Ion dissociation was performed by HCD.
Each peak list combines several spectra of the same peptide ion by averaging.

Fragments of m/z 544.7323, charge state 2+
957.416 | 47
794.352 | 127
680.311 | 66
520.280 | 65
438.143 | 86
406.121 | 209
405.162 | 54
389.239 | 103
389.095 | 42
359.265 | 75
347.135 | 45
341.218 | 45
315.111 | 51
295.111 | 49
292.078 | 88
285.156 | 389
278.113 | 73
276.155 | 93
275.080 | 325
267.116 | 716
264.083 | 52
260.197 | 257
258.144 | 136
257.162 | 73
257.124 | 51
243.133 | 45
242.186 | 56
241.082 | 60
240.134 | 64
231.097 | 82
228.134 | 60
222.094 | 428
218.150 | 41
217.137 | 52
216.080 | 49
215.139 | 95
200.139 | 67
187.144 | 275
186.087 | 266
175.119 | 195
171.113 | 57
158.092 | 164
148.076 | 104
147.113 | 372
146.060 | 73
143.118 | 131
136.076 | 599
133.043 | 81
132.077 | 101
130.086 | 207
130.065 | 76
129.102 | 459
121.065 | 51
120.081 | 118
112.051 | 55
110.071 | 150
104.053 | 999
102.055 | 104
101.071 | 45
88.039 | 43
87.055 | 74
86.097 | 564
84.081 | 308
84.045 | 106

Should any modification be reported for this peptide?
Yes, list carbamidomethylation on C4.

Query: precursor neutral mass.
Taking the proton mass 1.00728 off the m/z and then multiplying by 2 gives 1087.450 Da.

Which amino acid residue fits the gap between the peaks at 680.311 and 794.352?
A difference of 114.041 is observed; it matches asparagine (N), residue mass 114.043.

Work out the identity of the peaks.
y_1 +K = 147.113 | y_2 +E = 276.155 | y_3 +L = 389.239 | y_4 +M = 520.280 | y_5 +C[Carbamidomethyl] = 680.311 | y_6 +N = 794.352 | y_7 +Y = 957.416 | b_2 +MY = 295.111 | y_1-H2O = 129.102 | y_1-NH3 = 130.086 | y_2-H2O = 258.144 | a_2 = 267.116 | internal LE-CO = 215.139 | internal LE = 243.133 | internal C[Carbamidomethyl]M-CO = 264.083 | internal NC[Carbamidomethyl] = 275.080 | internal YN = 278.113 | internal C[Carbamidomethyl]M = 292.078 | internal C[Carbamidomethyl]ML = 405.162 | internal NC[Carbamidomethyl]M = 406.121 | internal YNC[Carbamidomethyl] = 438.143 | imm E-H2O = 84.045 | imm K-NH3 = 84.081 | imm L/I = 86.097 | imm N = 87.055 | imm E = 102.055 | imm M = 104.053 | imm C(cam) = 133.043 | imm Y = 136.076

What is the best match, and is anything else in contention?
MYNC[Carbamidomethyl]MLEK - very high, 99%